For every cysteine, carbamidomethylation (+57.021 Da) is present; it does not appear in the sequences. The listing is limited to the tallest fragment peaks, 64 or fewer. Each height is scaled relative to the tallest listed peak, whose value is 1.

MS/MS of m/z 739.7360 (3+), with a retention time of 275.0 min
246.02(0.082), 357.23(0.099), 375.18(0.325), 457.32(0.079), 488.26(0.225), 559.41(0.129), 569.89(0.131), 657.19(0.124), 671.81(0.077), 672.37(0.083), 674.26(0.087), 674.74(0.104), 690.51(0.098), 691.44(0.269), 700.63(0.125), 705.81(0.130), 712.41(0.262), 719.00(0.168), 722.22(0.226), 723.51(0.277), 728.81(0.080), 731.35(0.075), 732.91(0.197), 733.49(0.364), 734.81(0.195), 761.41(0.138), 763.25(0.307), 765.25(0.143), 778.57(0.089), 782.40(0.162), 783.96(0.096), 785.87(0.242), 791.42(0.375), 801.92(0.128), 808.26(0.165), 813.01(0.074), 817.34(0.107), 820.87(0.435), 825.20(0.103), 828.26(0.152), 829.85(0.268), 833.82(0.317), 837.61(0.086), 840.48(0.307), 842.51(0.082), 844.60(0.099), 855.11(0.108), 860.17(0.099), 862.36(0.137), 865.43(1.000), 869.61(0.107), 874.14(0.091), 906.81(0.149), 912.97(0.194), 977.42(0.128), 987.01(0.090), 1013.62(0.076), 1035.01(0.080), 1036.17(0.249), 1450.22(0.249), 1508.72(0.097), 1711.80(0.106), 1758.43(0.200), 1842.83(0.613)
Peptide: DPEEVVLMTVEAITMALEVK (0.99)
Precursor mass error: +24.4 ppm | Intensity explained: 44% | Bonds covered: 10 of 19 | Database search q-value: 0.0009 | Protein: GAF domain-containing protein (dnm_049550, A0A975BPD6) | Measured neutral mass: 2216.186 Da | Stretches of unproven order: D1-E4, V5-L7, T9-A12, T14-M15
Ion assignments:
* 865.43 = b16^2
* 1842.83 = b17
* 820.87 = b15-H2O^2
* 791.42 = y7
* 733.49 = prec-H2O^3
* 375.18 = y3
* 829.85 = b15^2
* 1036.17 = b19^2
* 488.26 = y4
* 912.97 = b17-H2O^2
* 782.40 = b7
* 559.41 = y5
* 977.42 = b18-H2O^2
* 657.19 = b12^2
* 1711.80 = b16-H2O
* 357.23 = y3-H2O
* 874.14 = y16^2
* 672.37 = y6-H2O
* 246.02 = y2
* 457.32 = b8^2

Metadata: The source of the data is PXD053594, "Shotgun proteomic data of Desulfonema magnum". Sample source (organism): Desulfonema magnum str. Montpellier. Sample details: material: cells; medium: 4-hydroxybenzoate; extract: whole-cell lysate, in-solution tryptic digest (shotgun). The peptides come from proteins digested with trypsin. The spectra were recorded on Bruker Daltonics amaZon series. Low-resolution MS/MS; allow 0.5 m/z on fragment masses.